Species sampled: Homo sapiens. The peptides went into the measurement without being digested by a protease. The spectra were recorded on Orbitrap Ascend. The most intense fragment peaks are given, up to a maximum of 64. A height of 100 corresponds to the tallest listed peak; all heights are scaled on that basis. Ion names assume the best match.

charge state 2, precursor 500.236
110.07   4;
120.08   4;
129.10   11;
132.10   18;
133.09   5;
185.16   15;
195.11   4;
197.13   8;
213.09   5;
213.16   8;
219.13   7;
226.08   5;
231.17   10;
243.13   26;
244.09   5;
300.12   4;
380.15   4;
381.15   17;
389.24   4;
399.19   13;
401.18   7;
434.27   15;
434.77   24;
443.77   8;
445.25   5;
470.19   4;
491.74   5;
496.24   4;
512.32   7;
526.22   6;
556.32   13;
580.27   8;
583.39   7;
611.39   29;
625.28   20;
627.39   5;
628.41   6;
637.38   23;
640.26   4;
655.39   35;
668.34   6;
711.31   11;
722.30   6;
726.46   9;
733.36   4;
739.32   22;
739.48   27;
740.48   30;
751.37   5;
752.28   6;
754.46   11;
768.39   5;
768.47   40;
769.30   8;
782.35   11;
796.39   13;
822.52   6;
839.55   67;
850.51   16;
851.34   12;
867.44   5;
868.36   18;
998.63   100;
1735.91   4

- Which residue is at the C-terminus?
  The residue is leucine or isoleucine (L/I).

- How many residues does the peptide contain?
  9 residues long.

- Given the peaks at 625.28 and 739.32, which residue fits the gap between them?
  The two peaks differ by 114.04; this matches asparagine (N), residue mass 114.04.

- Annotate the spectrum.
  243.13 = y2-H2O | 739.32 = b7 | 625.28 = b6 | 132.10 = y1 | 868.36 = b8 | 399.19 = b4 | 851.34 = b8-NH3 | 197.13 = b2 | 722.30 = b7-NH3 | 496.24 = b5

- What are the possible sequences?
  #1 VPDSPENEL (confidence 99%)

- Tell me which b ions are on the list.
  b2, b4, b5, b6, b7 and b8.

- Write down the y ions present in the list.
  y1.